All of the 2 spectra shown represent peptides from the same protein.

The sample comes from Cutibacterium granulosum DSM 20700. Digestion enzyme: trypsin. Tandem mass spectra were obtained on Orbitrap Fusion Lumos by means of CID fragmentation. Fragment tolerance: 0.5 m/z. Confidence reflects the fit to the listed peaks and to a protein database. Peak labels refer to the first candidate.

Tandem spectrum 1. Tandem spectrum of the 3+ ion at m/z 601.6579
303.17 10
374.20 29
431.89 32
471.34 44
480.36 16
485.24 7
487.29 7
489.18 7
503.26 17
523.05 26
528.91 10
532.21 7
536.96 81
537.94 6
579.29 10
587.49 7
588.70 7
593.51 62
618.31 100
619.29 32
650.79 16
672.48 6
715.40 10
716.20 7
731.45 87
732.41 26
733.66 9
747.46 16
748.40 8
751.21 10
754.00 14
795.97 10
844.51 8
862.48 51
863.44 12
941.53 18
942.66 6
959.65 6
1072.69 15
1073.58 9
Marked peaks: 303.17 [y2 +QR]; 374.20 [y3 +A]; 503.26 [y4 +E]; 618.31 [y5 +D]; 731.45 [y6 +I]; 941.53 [y8 +PL]; 471.34 [y8 2+]; 528.91 [y9 2+ +D]; 795.97 [y13 2+]; 487.29 [b4]; 747.46 [b6 +LF]; 862.48 [b7 +D]; 431.89 [b7 2+]; 959.65 [b8 +P]; 480.36 [b8 2+]; 1072.69 [b9 +L]; 536.96 [b9 2+]; 593.51 [b10 2+ +I]; 650.79 [b11 2+ +D]; 715.40 [b12 2+ +E]; 751.21 [b13 2+ +A]; 619.29 [y5 isotope]; 732.41 [y6 isotope]; 748.40 [b6 isotope]; 863.44 [b7 isotope]; 942.66 [y8 isotope]; 1073.58 [b9 isotope]
Match: LVHHLFDPLIDEAQR, probability 99%

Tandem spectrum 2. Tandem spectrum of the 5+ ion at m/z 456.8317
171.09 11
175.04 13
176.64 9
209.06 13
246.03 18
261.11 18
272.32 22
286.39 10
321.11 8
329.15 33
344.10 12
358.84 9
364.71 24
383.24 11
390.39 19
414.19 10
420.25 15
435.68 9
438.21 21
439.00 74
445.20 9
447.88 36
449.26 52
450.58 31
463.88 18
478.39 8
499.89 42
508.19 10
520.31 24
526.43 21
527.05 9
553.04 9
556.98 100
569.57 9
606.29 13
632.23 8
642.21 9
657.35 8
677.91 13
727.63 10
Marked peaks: 261.11 [y2 +NK]; 677.91 [y13 2+]; 727.63 [y14 2+ +V]; 449.26 [b3 +RYE]; 520.31 [b4 +A]; 657.35 [b5 +H]; 329.15 [b5 2+]; 364.71 [b6 2+ +A]; 463.88 [b8 2+ +VV]; 556.98 [b10 2+ +AD]; 606.29 [b11 2+ +V]; 438.21 [y4-NH3]; 642.21 [b12 2+ or y12 2+]
Match: RYEAHAVVADVAHTGFTGHNK, probability 99%

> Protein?
Ribonuclease 3 (rnc, U1GER9).

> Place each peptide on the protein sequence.
LVHHLFDPLIDEAQR (152-166), RYEAHAVVADVAHTGFTGHNK (203-223).

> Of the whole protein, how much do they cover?
36 out of 244 residues (15%).